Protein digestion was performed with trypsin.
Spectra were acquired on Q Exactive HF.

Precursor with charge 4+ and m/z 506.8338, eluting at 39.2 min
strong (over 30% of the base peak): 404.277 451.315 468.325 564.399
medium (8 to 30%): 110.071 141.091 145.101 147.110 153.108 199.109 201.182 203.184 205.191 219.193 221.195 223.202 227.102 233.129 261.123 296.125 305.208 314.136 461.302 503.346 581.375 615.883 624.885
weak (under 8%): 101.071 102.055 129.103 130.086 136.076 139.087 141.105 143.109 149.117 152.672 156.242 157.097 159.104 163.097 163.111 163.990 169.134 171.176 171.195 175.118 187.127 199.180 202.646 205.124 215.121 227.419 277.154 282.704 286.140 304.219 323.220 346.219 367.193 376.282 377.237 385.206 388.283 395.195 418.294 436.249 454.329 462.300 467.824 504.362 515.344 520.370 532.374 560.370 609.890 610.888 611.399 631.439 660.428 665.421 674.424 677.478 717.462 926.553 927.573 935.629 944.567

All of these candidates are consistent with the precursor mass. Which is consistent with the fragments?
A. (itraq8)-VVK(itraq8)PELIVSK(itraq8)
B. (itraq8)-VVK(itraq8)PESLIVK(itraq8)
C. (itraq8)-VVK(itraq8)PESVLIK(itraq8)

The answer is C.

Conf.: 99%
Annotated peaks: {"y1+ +K(itraq8)": 451.315, "y2+ +I": 564.399, "y2++": 282.704, "y3+ +L": 677.478, "b1+ +(itraq8)-V": 404.277, "b2+ +V": 503.346, "b3+ +K(itraq8)": 935.629, "b3++": 468.325, "b5++ +PE": 581.375, "b6++ +S": 624.885, "b7++ +V": 674.424, "b6-H2O++": 615.883, "b7-H2O++": 665.421, "a1+": 376.282, "int(PE)": 227.102, "int(VK(itraq8))": 532.374, "immonium E": 102.055, "cleaved tag": 305.208}